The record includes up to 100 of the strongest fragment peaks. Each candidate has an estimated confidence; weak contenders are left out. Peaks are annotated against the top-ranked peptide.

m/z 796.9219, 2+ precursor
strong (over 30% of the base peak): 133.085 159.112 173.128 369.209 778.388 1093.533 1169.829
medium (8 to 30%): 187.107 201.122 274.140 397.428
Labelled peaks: y6+ = 778.388, y9+ = 1093.533, b2+ = 187.107, b3+ = 274.140, b4-H2O+ = 369.209, a2+ = 159.112, internal SL-CO = 173.128, internal SL = 201.122
Leading candidate: SVSLLSDIWMNISK, 0.90
Modifications: none
Elemental formula: C71H117N17O22S
Theoretical neutral mass: 1591.8280 Da
Mass error: +0.8 ppm
Explained intensity: 79%
Cleavages seen: 4 of 13
Source protein: U3 small nucleolar RNA-associated protein 20 (UTP20, P35194)
Protein positions: 271-284
Protein's organism: Saccharomyces cerevisiae
Measured neutral mass: 1591.829 Da
Stretches of unproven order: S1-V2, S6-I8, W9-K14

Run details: organism=Saccharomyces cerevisiae. Conditions of this sample: strain: BY4741; material: cells; genotype: NAT3-protein A tagged; treatment: bait Nat3p (NatB); extract: IgG affinity purification of translating ribosomes (sel-TRAP). The protease used was trypsin. Acquisition details: instrument Q Exactive, fragmentation HCD.